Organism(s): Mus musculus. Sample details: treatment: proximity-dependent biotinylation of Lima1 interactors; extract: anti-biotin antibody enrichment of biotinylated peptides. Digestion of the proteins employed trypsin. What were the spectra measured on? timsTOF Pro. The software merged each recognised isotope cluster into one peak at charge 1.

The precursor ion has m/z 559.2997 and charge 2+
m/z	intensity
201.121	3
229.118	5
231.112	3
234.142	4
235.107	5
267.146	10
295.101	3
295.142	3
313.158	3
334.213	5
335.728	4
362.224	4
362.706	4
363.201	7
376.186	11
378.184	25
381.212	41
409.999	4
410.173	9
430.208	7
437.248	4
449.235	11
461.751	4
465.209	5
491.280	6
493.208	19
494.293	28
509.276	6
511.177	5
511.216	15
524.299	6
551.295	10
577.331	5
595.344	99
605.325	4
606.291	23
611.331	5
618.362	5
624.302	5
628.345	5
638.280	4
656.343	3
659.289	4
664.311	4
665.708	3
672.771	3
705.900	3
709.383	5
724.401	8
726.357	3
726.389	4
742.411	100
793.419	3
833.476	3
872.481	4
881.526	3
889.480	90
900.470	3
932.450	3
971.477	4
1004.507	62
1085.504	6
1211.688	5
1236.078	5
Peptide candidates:
#1 LDFFTIFSK - 0.99
Molecular formula: C56H80N10O14; Precursor mass error: -0.6 ppm; Explained intensity: 71%; Backbone bonds with an ion: 8 of 8; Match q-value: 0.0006; From protein: Signal recognition particle receptor subunit alpha (Srpra, Q9DBG7); Taxon: Mus musculus
Fragment assignments: 201.121 [a2], 229.118 [b2], 234.142 [y2], 235.107 [int(FS)], 295.142 [int(FF)], 362.706 [y6-H2O^2], 363.201 [y3-H2O], 376.186 [b3], 381.212 [y3], 410.173 [int(DFF)], 449.235 [int(TIFS)], 494.293 [y4], 509.276 [int(FFTI)], 511.216 [int(DFFT)], 577.331 [y5-H2O], 595.344 [y5], 606.291 [b5-H2O], 624.302 [b5], 724.401 [y6-H2O], 742.411 [y6], 889.480 [y7], 971.477 [b8], 1004.507 [y8]